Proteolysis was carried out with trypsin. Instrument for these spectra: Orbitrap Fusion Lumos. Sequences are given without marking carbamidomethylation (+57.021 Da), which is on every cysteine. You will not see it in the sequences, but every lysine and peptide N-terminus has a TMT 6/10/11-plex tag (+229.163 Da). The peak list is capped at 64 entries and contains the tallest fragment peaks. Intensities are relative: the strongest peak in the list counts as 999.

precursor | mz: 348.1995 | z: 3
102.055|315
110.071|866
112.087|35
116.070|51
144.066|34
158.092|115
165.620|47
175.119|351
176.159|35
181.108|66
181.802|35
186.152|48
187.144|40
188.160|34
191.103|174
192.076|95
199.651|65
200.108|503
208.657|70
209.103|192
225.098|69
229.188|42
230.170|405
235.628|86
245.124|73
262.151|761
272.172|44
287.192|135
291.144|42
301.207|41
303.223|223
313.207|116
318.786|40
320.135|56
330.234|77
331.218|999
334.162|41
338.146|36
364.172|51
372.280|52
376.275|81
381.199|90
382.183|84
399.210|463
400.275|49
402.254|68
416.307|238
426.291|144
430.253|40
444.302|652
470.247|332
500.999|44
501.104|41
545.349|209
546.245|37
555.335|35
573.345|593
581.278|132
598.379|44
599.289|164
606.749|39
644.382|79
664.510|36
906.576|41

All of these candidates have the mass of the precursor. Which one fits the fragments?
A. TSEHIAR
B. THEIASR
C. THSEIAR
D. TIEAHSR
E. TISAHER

D, TIEAHSR. Per candidate, the matched b and y ions number 2 for A, 3 for B, 2 for C, 11 for D and 4 for E.

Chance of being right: 99%
Peak labels:
mz,ion
175.12,y1
262.15,y2
399.21,y3
200.11,y3++
470.25,y4
235.63,y4++
599.29,y5
331.22,b1
444.30,b2
573.35,b3
644.38,b4
158.09,y1-NH3
245.12,y2-NH3
381.20,y3-H2O
382.18,y3-NH3
191.10,y3-H2O++
581.28,y5-H2O
291.14,y5-H2O++
426.29,b2-H2O
555.34,b3-H2O
303.22,a1
416.31,a2
545.35,a3
181.11,internal-AH-CO
209.10,internal-AH
225.10,internal-HS
320.14,internal-EAH-H2O
338.15,internal-EAH
102.06,E immonium
110.07,H immonium
112.09,R-NH3 immonium
230.17,tag ion